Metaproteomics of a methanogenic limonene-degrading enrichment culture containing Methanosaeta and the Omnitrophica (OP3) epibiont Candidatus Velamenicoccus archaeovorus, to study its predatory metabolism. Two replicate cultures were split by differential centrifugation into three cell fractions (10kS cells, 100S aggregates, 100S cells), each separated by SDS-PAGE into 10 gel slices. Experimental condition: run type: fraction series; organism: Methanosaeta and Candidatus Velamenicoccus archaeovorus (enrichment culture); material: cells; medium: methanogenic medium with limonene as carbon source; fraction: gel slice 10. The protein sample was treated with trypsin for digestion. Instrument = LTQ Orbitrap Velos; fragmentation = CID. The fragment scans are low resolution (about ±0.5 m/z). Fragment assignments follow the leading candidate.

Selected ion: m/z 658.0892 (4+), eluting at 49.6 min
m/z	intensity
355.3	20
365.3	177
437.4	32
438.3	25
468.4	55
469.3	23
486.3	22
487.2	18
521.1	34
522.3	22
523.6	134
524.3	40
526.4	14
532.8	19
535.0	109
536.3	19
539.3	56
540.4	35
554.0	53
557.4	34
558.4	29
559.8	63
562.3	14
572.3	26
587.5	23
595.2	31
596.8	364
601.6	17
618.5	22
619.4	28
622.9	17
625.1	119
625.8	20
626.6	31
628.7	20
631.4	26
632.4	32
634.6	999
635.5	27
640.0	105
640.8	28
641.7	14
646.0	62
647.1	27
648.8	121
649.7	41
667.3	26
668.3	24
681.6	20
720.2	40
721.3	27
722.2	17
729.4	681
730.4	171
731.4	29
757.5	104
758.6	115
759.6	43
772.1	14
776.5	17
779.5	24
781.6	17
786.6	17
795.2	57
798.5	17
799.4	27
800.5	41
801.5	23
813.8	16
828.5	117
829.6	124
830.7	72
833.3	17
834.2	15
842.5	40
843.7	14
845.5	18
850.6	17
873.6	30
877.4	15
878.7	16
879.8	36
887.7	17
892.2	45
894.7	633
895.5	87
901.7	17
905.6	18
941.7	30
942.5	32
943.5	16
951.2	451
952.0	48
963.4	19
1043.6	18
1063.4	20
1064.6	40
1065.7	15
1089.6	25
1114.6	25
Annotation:
- y6, 632.4
- y7 +P, 729.4
- y7^2, 365.3
- y8 +I, 842.5
- b10^2, 535.0
- b16^2, 894.7
- b16^3, 596.8
- b17^2 +I, 951.2
- b17^3, 634.6
- b23^3 or y23-H2O^3, 828.5
- y7 iso1, 730.4
- y8 iso1, 843.7
Shortlist:
- KGIDTTKNPIPFEM(+15.99)AQIPGPEMAK: highly likely, 90%
Modified residues: oxidation on M14
Calculated mass: 2628.3291 Da
Error: -0.6 ppm
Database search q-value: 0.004
Precursor neutral mass: 2628.328 Da